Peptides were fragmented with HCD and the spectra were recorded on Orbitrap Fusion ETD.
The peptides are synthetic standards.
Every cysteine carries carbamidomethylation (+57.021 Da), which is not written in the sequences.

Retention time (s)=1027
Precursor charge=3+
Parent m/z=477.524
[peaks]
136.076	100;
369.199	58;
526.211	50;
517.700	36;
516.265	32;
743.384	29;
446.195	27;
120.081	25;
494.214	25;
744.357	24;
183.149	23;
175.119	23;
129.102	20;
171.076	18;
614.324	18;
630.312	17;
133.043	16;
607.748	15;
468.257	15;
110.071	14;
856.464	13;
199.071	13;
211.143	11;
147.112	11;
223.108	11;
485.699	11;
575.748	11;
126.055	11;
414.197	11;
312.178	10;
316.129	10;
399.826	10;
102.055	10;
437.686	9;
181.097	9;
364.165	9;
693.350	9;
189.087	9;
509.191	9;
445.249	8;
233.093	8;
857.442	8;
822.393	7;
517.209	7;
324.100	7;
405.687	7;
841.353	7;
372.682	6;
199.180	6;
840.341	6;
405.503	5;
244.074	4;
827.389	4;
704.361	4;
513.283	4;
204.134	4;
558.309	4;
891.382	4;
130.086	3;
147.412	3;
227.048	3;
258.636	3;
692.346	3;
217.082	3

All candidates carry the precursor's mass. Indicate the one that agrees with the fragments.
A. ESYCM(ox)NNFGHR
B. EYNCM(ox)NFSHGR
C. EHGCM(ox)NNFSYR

ESYCM(ox)NNFGHR, labeled A. How many b and y ions does each candidate match? 13 for A, 2 for B and 1 for C.

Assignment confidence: 0.99
Fragment matches:
a1 102.055
imm H 110.071
imm F 120.081
imm C(cam) 133.043
imm Y 136.076
y1 175.119
a2 189.087
b2-H2O 199.071
b2 217.082
y4^2+ 258.636
y2 312.178
internal YC 324.100
y6-NH3^2+ 364.165
y3 369.199
y6^2+ 372.682
y9^3+ 405.503
y7-CH4SO^2+ 414.197
y7-NH3^2+ 437.686
y7^2+ 446.195
y8-CH4SO^2+ 494.214
y4 516.265
y8-NH3^2+ 517.700
y8^2+ 526.211
y9-CH4SO^2+ 575.748
y9^2+ 607.748
y5 630.312
y6 744.357
y7-CH4SO 827.389
y7 891.382